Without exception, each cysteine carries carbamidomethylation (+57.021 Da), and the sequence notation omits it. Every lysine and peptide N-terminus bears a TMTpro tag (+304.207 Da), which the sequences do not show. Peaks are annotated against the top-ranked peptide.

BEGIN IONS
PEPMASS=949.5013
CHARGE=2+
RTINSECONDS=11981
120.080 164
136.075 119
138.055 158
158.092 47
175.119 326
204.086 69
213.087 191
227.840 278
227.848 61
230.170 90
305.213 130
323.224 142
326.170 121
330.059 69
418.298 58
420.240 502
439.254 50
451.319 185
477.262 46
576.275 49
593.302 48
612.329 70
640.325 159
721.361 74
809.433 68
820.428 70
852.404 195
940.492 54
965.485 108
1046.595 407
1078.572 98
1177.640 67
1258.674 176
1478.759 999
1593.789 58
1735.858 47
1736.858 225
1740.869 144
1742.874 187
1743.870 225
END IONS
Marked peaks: imm(F) = 120.080 | imm(Y) = 136.075 | y1-NH3 = 158.092 | y1 = 175.119 | internal PD = 213.087 | whole tag = 305.213 | internal PDL = 326.170 | b1 = 420.240 | internal PDLI = 439.254 | b2 = 477.262 | y5-NH3 = 576.275 | y5 = 593.302 | a3 = 612.329 | b3 = 640.325 | y7 = 721.361 | y8 = 820.428 | b5 = 852.404 | precursor-H2O^2 = 940.492 | b6 = 965.485 | y10 = 1046.595 | b7 = 1078.572 | b8 = 1177.640 | y12 = 1258.674 | y14 = 1478.759
Top hit: N[Deamidated]GYPDLIVGAFGVDR
Confidence: almost certain
Modifications: deamidation on N1; Error: -1.4 ppm; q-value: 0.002; Protein: Integrin alpha-V (ITGAV, P06756); Organism: Homo sapiens; Precursor neutral mass: 1896.988 Da

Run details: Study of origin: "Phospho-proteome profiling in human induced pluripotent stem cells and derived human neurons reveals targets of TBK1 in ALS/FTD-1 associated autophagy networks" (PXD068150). Source species: Homo sapiens. The sample: method: TMTpro 18-plex, Orbitrap HCD MS2. Proteolytic enzyme: trypsin. Fragmentation type: HCD.